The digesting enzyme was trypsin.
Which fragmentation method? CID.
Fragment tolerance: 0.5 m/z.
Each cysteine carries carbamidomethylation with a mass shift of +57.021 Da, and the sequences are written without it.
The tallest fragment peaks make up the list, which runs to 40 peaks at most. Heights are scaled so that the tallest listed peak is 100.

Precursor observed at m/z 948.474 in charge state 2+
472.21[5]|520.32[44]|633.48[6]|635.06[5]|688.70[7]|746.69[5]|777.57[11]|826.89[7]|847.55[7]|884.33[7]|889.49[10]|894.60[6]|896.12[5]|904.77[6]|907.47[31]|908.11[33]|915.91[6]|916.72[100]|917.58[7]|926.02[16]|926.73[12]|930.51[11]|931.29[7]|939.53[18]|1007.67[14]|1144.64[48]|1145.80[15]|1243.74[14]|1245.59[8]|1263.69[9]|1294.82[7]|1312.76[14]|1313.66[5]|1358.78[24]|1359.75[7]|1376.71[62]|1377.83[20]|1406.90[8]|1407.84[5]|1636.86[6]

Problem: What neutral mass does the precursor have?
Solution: 1894.933 Da [(m/z − 1.00728) × 2].

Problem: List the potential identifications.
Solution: ENVM(+15.99)YVHCTLLPYIK
Confidence in the match: almost certain
Other possibilities: -

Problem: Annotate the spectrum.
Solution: b4-H2O (472.21), y4 (520.32), y5 (633.48), y6 (746.69), y12²⁺ (777.57), y13²⁺ (826.89), y7 (847.55), y14²⁺ (884.33), b7 (889.49), precursor-H2O²⁺ (939.53), y8 (1007.67), y9 (1144.64), y9 M+1 (1145.80), y10 (1243.74), b10-H2O (1245.59), b10 (1263.69), b11-H2O (1358.78), b11 (1376.71), b11 M+1 (1377.83), y11 (1406.90), y11 M+1 (1407.84), b13 (1636.86)

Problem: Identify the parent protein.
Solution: CTP synthase (pyrG, A6QIX1), residues 168 to 182.

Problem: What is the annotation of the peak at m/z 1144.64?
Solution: The peak at m/z 1144.64 is assigned to y9, which represents the last 9 residues (HCTLLPYIK), charge 1+.

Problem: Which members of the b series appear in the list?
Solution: b7, b10, b11 and b13.